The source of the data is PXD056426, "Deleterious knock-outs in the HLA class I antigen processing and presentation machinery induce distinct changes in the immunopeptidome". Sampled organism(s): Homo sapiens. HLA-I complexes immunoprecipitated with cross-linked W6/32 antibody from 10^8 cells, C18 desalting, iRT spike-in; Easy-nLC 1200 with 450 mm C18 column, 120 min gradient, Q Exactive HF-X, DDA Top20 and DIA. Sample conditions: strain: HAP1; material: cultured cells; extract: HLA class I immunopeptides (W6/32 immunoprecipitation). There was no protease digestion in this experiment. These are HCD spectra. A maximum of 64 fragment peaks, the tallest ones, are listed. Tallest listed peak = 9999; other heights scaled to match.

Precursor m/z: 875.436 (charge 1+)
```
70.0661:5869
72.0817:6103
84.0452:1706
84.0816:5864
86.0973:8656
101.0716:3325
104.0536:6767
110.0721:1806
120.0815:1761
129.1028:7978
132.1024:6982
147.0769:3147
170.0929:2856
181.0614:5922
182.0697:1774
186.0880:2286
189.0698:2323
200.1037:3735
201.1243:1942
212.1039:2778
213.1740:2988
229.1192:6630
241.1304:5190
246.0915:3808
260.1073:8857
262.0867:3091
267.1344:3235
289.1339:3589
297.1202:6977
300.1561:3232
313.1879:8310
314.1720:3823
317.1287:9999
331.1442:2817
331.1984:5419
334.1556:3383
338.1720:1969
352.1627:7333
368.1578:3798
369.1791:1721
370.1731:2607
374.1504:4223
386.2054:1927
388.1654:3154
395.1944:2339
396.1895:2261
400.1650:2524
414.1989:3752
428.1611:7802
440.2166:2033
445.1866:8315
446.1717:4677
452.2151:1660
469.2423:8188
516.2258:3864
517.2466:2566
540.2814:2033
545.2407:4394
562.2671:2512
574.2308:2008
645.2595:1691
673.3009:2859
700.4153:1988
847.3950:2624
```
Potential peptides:
* VEAGGMQAL (99%)
Modified residues: none
Chemical formula: C36H62N10O13S
Calculated mass: 874.4219 Da
Explained intensity: 39%
Bonds covered: 6 of 8
Measured neutral mass: 874.429 Da
Fragment ions: 72.0817 is imm. V, 84.0452 is imm. E-H2O, 86.0973 is imm. L/I, 101.0716 is imm. Q, 104.0536 is imm. M, 132.1024 is y1, 186.0880 is internal AGG, 201.1243 is a2, 229.1192 is b2, 246.0915 is internal GGM, 300.1561 is b3, 313.1879 is y3-H2O, 317.1287 is internal GMQ, 331.1442 is internal MQA, 331.1984 is y3, 374.1504 is internal GGMQ, 386.2054 is a5, 388.1654 is internal GMQA, 396.1895 is b5-H2O, 414.1989 is b5, 517.2466 is a6, 545.2407 is b6, 673.3009 is b7